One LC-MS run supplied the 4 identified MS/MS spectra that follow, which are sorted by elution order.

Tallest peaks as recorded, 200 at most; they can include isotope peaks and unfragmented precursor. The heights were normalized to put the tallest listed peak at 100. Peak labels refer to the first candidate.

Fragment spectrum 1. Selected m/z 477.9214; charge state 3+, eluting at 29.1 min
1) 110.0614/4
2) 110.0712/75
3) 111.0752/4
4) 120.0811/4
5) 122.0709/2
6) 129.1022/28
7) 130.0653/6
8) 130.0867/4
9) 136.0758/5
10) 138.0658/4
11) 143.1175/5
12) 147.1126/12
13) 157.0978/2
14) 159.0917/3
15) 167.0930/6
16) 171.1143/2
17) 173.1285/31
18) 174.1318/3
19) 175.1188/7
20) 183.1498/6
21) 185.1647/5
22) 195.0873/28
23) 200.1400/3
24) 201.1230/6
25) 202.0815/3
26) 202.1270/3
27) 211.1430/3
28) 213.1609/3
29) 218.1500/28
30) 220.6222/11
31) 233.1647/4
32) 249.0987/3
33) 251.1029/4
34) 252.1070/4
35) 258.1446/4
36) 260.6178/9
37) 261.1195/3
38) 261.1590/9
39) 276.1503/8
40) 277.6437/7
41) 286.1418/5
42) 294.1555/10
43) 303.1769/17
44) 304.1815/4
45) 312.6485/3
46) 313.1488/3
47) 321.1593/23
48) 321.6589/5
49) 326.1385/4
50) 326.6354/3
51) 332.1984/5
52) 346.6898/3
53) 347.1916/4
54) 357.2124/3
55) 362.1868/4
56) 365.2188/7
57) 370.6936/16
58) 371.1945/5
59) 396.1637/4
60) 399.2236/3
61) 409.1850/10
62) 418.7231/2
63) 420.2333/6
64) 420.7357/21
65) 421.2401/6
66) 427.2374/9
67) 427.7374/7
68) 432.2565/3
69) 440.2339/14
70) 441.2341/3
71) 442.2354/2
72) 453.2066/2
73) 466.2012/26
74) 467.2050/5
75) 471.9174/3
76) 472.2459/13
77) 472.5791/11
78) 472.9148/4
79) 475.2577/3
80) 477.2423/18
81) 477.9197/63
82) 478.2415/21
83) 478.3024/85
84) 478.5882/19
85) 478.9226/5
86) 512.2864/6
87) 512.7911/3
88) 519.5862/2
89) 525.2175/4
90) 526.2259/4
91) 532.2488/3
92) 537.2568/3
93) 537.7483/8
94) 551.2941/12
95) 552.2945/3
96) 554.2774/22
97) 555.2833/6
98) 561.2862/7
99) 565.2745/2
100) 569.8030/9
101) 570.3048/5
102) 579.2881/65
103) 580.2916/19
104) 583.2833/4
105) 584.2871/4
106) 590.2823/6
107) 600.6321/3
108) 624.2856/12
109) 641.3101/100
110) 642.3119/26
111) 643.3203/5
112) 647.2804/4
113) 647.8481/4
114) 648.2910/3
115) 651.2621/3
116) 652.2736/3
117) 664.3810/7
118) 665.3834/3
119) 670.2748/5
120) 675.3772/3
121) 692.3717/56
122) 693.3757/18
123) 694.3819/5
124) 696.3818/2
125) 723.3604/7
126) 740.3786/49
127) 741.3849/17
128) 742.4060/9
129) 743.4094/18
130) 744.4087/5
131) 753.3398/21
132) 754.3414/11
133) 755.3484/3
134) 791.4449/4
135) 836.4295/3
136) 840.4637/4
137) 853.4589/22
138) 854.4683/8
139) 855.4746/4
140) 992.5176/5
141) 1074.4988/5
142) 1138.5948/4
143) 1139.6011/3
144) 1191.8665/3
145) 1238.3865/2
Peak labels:
- y1, 175.12
- y3, 303.18
- y4, 440.23
- y4++, 220.62
- y5, 554.28
- y5++, 277.64
- y6, 641.31
- y6++, 321.16
- y7, 740.38
- y7++, 370.69
- y8, 853.46
- y8++, 427.24
- y10++, 512.29
- y11, 1138.59
- y11++, 569.80
- y13++, 647.85
- b2, 195.09
- b3, 294.16
- b4, 409.19
- b5, 466.20
- b6, 579.29
- b7, 692.37
- b7++, 346.69
- b8, 791.44
- b10, 992.52
- y5-NH3, 537.26
- y6-NH3, 624.29
- y6-NH3++, 312.65
- y7-NH3, 723.36
- y8-NH3, 836.43
- y8-NH3++, 418.72
- y9-NH3++, 475.26
- a2, 167.09
- a6, 551.29
- a7, 664.38
- prec-H2O+++, 471.92
- prec-NH3+++, 472.25
- prec+++, 477.92
- int(GV-CO), 129.10
- int(GI-CO), 143.12
- int(GV), 157.10
- int(GI), 171.11
- int(LV-CO), 185.16
- int(SN), 202.08
- int(LV), 213.16
- int(NH), 252.11
- int(DGI), 286.14
- int(SNHG), 396.16
- int(DGIL), 399.22
- immonium H, 110.07
- immonium H isotope, 111.08
- y3 isotope, 304.18
- y6-NH3++ isotope, 313.15
- y6++ isotope, 321.66
- y7++ isotope, 371.19
- y8++ isotope, 427.74
- y4 isotope, 441.23
- b5 isotope, 467.21
- prec-NH3+++ isotope, 472.58
- prec-NH3+++ 2nd isotope, 472.91
- y10++ isotope, 512.79
- a6 isotope, 552.29
- y5 isotope, 555.28
- y11++ isotope, 570.30
- b6 isotope, 580.29
- y6 isotope, 642.31
- y6 2nd isotope, 643.32
- a7 isotope, 665.38
- b7 isotope, 693.38
- b7 2nd isotope, 694.38
- y7 isotope, 741.38
- y8 isotope, 854.47
- y8 2nd isotope, 855.47
- y11 isotope, 1139.60
Top candidate: HGVDGILVSNHGAR [99%]

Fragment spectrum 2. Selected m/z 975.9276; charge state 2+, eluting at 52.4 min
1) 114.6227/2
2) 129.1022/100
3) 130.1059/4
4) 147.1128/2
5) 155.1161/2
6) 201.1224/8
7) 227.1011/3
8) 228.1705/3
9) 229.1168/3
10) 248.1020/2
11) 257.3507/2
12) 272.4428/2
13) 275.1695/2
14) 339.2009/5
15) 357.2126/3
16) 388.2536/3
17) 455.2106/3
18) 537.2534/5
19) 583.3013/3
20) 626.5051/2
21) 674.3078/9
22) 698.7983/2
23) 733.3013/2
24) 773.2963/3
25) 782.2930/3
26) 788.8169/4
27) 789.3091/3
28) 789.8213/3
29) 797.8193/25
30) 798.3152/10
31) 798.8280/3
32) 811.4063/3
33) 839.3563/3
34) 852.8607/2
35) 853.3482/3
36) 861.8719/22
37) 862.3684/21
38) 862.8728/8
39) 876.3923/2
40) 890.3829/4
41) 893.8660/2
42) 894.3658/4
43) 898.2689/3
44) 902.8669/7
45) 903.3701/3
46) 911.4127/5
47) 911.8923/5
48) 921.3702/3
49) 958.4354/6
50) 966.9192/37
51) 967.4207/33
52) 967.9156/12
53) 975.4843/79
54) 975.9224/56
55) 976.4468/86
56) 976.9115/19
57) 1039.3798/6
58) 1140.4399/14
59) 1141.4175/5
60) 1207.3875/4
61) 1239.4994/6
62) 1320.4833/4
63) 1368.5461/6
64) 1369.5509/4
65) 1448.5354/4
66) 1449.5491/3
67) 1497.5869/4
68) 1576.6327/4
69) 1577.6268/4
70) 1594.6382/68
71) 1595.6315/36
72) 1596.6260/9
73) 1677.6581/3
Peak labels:
- y1, 147.11
- y2, 275.17
- y3, 388.25
- y4, 537.25
- y5, 674.31
- y7, 890.38
- y8, 1039.38
- y9, 1140.44
- y10, 1239.50
- y11, 1368.55
- y12, 1497.59
- y13, 1594.64
- y13++, 797.82
- y14++, 861.87
- y15++, 911.41
- b2, 229.12
- b3, 357.21
- b5, 583.30
- b7, 811.41
- b13++, 782.29
- b15++, 902.87
- y1-H2O, 129.10
- y13-H2O, 1576.63
- y13-H2O++, 788.82
- y14-H2O++, 852.86
- y14-NH3++, 853.35
- b3-H2O, 339.20
- b12-H2O++, 698.80
- b13-H2O++, 773.30
- b15-H2O++, 893.87
- b15-NH3++, 894.37
- a2, 201.12
- prec-H2O++, 966.92
- prec++, 975.92
- int(PE), 227.10
- int(VK), 228.17
- int(PEEV), 455.21
- y1-H2O isotope, 130.11
- y13++ isotope, 798.32
- y14++ isotope, 862.37
- y14++ 2nd isotope, 862.87
- b15++ isotope, 903.37
- prec-H2O++ isotope, 967.42
- prec-H2O++ 2nd isotope, 967.92
- y11 isotope, 1369.55
- y13-H2O isotope, 1577.63
- y13 isotope, 1595.63
- y13 2nd isotope, 1596.63
Top candidate: EVKPEEVTC(+45.99)SEHC(+45.99)LQK [99%]

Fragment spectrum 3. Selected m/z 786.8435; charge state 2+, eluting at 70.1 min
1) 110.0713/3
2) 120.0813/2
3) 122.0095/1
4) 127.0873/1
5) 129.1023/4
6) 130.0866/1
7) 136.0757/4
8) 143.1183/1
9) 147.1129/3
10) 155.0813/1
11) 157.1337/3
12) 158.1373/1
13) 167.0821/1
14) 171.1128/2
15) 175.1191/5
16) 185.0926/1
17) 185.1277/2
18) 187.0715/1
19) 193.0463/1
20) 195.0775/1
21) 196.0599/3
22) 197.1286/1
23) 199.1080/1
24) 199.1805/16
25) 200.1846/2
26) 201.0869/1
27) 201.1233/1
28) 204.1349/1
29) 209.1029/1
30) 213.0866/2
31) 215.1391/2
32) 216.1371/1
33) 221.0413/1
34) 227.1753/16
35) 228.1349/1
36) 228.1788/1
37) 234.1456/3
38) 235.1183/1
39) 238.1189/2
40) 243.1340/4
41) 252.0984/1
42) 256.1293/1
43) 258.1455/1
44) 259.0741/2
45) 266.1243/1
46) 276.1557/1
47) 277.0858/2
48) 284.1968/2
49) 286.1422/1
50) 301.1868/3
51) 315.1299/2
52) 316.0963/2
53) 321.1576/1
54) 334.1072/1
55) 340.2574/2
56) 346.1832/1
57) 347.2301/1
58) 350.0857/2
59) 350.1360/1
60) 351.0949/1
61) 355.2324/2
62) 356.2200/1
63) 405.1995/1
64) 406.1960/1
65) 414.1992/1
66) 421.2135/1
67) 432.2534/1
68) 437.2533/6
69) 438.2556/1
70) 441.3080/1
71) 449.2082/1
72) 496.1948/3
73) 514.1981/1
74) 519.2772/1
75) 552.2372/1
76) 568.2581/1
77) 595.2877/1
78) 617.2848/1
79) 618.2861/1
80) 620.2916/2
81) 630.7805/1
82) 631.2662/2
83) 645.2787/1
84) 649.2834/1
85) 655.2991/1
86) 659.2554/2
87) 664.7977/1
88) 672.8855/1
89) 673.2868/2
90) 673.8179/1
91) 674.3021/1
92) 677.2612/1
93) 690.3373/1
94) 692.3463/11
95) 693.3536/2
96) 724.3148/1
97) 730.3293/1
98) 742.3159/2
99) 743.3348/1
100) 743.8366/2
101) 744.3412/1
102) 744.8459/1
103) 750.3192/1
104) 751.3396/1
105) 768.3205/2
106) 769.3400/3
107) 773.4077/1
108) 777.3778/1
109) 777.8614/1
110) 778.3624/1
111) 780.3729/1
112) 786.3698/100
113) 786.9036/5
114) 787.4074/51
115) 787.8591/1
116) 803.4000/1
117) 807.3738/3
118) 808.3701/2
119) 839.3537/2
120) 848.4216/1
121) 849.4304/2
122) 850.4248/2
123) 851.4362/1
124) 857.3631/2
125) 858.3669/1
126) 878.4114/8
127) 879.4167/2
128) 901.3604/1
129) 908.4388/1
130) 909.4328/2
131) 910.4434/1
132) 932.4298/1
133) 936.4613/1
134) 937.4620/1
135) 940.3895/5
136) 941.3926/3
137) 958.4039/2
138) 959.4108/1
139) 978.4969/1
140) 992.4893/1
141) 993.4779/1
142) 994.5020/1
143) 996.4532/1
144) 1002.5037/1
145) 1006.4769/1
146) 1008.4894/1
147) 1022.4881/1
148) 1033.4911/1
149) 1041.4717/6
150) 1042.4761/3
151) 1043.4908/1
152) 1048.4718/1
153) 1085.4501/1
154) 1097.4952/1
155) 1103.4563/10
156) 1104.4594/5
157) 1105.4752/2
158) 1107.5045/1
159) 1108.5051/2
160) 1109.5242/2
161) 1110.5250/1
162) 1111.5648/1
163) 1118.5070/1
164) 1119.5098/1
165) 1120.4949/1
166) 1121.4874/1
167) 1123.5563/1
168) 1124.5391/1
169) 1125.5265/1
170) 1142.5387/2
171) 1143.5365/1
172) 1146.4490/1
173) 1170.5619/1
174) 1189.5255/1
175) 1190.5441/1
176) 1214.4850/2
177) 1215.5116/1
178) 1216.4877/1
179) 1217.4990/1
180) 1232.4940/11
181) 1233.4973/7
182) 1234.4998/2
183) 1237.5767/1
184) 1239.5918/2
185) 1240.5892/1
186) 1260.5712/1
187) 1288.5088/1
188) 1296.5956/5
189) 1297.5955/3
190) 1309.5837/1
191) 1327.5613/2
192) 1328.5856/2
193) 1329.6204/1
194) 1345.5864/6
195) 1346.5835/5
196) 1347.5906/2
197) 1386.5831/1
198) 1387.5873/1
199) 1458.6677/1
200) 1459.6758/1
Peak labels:
- y1, 147.11
- y2, 234.15
- y3, 347.23
- y6, 692.35
- y7, 807.37
- y8, 878.41
- y9, 1041.47
- y11++, 620.29
- y12, 1296.60
- b2, 277.09
- b3, 334.11
- y1-H2O, 129.10
- y1-NH3, 130.09
- y2-H2O, 216.14
- b2-CH4SO, 213.09
- b2-H2O, 259.07
- b3-H2O, 316.10
- b5-H2O, 514.20
- b6-H2O, 677.26
- int(GPT-H2O), 238.12
- int(GPT), 256.13
- int(YAD), 350.14
- immonium Y, 136.08
- y6 isotope, 693.35
- y7 isotope, 808.37
- y8 isotope, 879.42
- y9 isotope, 1042.48
- y12 isotope, 1297.60
Top candidate: EM(+15.99)GPTYADPVC(+45.99)LSK [99%]
Apparently also in the isolation window: C(+45.99)AEVTLEGQMYPGK, charge 2, m/z 786.35; its peaks: y2 204.13, b2 221.04, y3 301.19, b3 350.09, y5 595.29, y7 780.37

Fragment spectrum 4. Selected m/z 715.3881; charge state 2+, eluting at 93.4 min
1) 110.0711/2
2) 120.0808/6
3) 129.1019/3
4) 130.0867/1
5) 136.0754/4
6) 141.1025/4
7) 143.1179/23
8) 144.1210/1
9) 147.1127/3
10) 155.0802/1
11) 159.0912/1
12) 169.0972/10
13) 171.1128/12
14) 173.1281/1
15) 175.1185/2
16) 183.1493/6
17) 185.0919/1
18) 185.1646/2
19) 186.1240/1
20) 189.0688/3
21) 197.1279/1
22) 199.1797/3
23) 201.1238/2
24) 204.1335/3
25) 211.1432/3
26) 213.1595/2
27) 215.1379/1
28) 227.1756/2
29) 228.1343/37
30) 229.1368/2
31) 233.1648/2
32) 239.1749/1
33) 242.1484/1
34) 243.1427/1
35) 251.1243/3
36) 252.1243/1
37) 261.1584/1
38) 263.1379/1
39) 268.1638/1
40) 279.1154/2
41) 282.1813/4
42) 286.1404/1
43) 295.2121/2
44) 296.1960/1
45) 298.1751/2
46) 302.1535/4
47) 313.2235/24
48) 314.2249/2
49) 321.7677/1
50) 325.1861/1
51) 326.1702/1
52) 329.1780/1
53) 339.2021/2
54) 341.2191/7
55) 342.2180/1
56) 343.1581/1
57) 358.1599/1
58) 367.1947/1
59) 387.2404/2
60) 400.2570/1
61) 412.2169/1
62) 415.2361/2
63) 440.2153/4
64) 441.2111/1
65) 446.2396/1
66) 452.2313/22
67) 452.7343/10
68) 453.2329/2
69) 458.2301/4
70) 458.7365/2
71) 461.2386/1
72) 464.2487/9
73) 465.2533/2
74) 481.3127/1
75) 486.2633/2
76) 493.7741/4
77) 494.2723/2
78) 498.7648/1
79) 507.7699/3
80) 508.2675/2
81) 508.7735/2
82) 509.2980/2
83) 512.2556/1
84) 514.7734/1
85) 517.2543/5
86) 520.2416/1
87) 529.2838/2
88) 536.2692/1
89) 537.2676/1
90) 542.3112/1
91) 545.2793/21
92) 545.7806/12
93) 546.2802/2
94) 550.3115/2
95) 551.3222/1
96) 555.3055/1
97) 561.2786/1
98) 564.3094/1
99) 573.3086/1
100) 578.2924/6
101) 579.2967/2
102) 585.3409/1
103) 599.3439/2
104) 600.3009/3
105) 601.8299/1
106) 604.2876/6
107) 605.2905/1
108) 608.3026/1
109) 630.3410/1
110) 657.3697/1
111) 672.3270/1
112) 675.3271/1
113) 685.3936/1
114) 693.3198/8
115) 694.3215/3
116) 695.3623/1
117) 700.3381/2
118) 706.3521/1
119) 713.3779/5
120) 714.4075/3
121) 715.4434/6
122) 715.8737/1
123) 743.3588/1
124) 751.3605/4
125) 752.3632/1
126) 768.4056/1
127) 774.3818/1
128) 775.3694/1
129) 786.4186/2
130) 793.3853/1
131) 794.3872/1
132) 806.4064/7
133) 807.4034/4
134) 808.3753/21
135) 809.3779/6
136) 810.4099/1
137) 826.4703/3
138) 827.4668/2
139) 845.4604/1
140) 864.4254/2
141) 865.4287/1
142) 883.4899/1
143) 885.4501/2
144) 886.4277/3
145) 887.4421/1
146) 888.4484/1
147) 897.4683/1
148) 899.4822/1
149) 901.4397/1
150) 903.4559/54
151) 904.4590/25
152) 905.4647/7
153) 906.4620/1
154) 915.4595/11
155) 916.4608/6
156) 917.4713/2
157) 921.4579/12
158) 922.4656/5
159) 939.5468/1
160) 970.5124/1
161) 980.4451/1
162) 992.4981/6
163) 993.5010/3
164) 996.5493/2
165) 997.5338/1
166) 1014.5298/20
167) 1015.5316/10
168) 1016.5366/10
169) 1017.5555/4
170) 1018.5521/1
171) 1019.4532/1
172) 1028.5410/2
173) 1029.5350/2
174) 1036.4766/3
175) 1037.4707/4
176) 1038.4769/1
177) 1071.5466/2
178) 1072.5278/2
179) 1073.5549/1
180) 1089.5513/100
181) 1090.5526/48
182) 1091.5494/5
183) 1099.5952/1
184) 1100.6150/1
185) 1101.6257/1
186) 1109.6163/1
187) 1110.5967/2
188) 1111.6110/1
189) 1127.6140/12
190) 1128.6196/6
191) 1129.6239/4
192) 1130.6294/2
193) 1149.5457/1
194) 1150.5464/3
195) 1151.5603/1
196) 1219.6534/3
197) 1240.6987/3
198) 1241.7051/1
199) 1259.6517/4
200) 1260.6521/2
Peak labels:
- y1, 175.12
- y4, 517.25
- y5, 604.29
- y6, 751.36
- y7, 808.38
- y8, 921.46
- y8++, 461.24
- y9, 992.50
- y10, 1089.55
- y10++, 545.28
- y11++, 601.83
- y12, 1259.65
- y12++, 630.34
- b2, 171.11
- b3, 228.13
- b4, 341.22
- y8-H2O, 903.46
- y8-H2O++, 452.23
- y10-H2O, 1071.55
- y10-NH3, 1072.53
- y10-H2O++, 536.27
- a2, 143.12
- a4, 313.22
- int(PA-CO), 141.10
- int(PA), 169.10
- int(IP-CO), 183.15
- int(SP), 185.09
- int(IP), 211.14
- int(ALG), 242.15
- int(GIP), 268.16
- int(IPA), 282.18
- int(GIPA), 339.20
- immonium F, 120.08
- a2 isotope, 144.12
- b3 isotope, 229.14
- a4 isotope, 314.22
- y8-H2O++ isotope, 452.73
- y8-H2O++ 2nd isotope, 453.23
- y10++ isotope, 545.78
- y10++ 2nd isotope, 546.28
- y5 isotope, 605.29
- y6 isotope, 752.36
- y7 isotope, 809.38
- y8-H2O isotope, 904.46
- y8-H2O 2nd isotope, 905.46
- y8-H2O 3rd isotope, 906.46
- y8 isotope, 922.47
- y9 isotope, 993.50
- y10 isotope, 1090.55
- y10 2nd isotope, 1091.55
- y12 isotope, 1260.65
Top candidate: AVGIPALGFSPMNR [99%]

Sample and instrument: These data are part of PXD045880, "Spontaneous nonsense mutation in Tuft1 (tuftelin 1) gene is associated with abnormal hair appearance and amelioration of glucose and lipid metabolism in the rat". In terms of species, the sample is from Rattus norvegicus. Conditions of this sample: strain: BXH6 recombinant inbred; material: liver; genotype: wild type. Proteolytic enzyme: trypsin. The mass spectrometer used was Orbitrap Exploris 480, with HCD as the fragmentation method.